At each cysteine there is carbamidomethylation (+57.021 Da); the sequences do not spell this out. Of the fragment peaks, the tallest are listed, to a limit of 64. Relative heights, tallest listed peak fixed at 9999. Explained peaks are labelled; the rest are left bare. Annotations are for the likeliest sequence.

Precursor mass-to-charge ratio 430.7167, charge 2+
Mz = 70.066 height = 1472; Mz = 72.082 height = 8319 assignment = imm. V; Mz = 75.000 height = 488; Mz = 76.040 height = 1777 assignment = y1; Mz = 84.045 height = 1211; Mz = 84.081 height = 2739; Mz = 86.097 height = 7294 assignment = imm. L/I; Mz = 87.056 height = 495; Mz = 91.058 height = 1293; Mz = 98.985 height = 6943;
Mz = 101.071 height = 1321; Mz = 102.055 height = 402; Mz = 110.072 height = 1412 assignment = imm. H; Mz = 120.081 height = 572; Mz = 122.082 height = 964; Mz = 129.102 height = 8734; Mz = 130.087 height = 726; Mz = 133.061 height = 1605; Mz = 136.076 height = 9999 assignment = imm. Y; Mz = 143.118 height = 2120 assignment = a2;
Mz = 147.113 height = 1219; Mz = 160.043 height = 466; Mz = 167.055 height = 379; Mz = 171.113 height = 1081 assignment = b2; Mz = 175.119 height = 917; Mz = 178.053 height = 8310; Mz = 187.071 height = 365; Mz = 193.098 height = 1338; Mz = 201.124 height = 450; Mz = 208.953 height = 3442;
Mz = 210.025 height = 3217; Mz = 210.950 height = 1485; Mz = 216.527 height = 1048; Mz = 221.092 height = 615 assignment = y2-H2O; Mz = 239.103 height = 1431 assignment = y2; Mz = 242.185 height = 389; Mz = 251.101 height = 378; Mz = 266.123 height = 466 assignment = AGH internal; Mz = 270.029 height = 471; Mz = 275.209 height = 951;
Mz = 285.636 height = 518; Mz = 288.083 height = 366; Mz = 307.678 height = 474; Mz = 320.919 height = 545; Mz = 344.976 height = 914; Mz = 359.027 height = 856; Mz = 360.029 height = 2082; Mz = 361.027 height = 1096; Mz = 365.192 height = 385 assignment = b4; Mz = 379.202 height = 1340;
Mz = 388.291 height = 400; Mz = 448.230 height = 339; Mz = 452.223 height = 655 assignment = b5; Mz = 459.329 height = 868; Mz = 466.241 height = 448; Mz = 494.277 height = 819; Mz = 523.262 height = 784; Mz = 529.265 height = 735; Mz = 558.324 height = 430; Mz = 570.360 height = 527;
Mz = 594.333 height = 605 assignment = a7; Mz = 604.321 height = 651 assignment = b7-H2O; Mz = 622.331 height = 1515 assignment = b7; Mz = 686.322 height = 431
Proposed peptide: VAGHSLGYG
Match confidence: 65%

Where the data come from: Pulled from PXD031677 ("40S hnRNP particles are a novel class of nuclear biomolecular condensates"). Sample: Homo sapiens. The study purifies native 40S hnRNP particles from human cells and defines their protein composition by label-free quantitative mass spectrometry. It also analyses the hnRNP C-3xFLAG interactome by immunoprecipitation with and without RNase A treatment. Digestion enzyme: trypsin.